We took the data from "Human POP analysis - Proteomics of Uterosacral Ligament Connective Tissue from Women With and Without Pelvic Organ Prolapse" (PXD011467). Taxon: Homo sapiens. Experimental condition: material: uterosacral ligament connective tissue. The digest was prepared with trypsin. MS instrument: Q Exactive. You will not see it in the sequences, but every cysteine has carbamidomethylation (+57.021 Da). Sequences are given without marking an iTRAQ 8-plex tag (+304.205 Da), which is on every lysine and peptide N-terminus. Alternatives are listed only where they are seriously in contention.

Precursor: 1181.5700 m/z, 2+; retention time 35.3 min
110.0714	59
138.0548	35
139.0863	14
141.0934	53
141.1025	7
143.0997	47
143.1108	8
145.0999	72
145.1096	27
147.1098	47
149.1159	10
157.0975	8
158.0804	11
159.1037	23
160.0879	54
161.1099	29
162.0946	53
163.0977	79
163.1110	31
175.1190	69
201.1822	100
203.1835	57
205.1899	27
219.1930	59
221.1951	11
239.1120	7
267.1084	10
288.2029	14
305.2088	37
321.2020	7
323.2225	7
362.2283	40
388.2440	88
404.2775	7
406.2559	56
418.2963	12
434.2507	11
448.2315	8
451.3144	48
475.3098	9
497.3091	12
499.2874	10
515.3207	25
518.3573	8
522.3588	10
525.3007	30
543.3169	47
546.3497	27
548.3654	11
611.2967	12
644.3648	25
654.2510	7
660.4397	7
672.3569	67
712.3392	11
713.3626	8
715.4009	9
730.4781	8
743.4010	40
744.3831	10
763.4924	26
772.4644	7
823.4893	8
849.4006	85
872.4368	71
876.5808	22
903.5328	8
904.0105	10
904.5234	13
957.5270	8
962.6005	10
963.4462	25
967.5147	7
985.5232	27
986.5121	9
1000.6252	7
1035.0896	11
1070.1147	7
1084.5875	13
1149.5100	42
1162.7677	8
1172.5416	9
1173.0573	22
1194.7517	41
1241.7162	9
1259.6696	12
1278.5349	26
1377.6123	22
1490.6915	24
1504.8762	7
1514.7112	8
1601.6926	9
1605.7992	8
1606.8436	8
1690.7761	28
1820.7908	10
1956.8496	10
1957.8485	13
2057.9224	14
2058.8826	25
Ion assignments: 175.1190 is y1 +R, 288.2029 is y2 +I, 448.2315 is y3 +C, 611.2967 is y4 +Y, 712.3392 is y5 +T, 849.4006 is y6 +H, 963.4462 is y7 +N, 1149.5100 is y9 +GE, 1278.5349 is y10 +E, 1377.6123 is y11 +V, 1490.6915 is y12 +I, 1690.7761 is y14 +AE, 1956.8496 is y16 +HE, 406.2559 is b1 +T, 543.3169 is b2 +H, 672.3569 is b3 +E, 743.4010 is b4 +A, 872.4368 is b5 +E, 985.5232 is b6 +I, 1084.5875 is b7 +V, 525.3007 is b2-H2O, 967.5147 is b6-H2O, 2057.9224 is b15-NH3, 515.3207 is a2, 644.3648 is a3, 715.4009 is a4, 957.5270 is a6, 1172.5416 is precursor-H2O++, 1173.0573 is precursor-NH3++, 110.0714 is imm H, 305.2088 is tag ion, 1957.8485 is y16 isotope
Best hit: THEAEIVEGENHTYCIR
ID confidence: 0.99
PTMs: only the fixed ones
Theoretical neutral mass: 2361.1326 Da
Matched intensity: 39%
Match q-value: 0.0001
From protein: Filamin-A (FLNA, P21333)
Protein positions: 2185-2201
Taxon: Homo sapiens
Stretches of unproven order: G9-E10